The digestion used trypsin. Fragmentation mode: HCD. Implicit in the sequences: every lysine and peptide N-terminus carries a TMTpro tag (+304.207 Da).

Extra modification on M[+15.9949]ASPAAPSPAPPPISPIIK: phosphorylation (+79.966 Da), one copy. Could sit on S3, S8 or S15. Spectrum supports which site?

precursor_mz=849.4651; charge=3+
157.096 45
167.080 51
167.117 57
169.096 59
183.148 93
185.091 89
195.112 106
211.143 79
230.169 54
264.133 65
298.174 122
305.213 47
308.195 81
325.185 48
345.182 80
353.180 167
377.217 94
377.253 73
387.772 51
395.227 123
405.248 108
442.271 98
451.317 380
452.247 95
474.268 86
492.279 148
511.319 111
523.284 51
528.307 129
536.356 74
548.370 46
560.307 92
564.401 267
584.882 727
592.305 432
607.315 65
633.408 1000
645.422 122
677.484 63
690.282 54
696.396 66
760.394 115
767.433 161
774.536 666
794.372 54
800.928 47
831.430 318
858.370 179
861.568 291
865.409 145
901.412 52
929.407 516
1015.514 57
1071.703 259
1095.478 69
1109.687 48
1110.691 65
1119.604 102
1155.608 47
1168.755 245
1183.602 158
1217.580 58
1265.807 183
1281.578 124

Fits S3, not S8: b3 at 690.282, b5 at 858.370 and b6 at 929.407. Take y8^2 at 584.882, y9^2 at 633.408 and b6 at 929.407: this evidence fits S3 and not S15. The site turns out to be S3: M[+15.9949]AS[+79.9663]PAAPSPAPPPISPIIK.

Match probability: 99%
Labelled peaks:
* 451.317 = y1
* 564.401 = y2
* 677.484 = y3
* 774.536 = y4
* 387.772 = y4^2
* 861.568 = y5
* 1071.703 = y7
* 536.356 = y7^2
* 1168.755 = y8
* 584.882 = y8^2
* 1265.807 = y9
* 633.408 = y9^2
* 452.247 = b1
* 523.284 = b2
* 690.282 = b3
* 858.370 = b5
* 929.407 = b6
* 1281.578 = b10
* 592.305 = b3-H3PO4
* 760.394 = b5-H3PO4
* 794.372 = b5-CH4SO
* 831.430 = b6-H3PO4
* 865.409 = b6-CH4SO
* 1015.514 = b8-H3PO4
* 1095.478 = b8-H2O
* 1183.602 = b10-H3PO4
* 1217.580 = b10-CH4SO
* 901.412 = a6
* 157.096 = int. PS-CO
* 167.080 = int. PS-H2O
* 167.117 = int. PP-CO
* 169.096 = int. PA
* 183.148 = int. PI-CO
* 185.091 = int. PS
* 195.112 = int. PP
* 211.143 = int. PI
* 298.174 = int. PIS
* 308.195 = int. PPI
* 353.180 = int. APSP
* 395.227 = int. PPIS
* 405.248 = int. PPPI
* 492.279 = int. PPPIS
* 305.213 = cleaved tag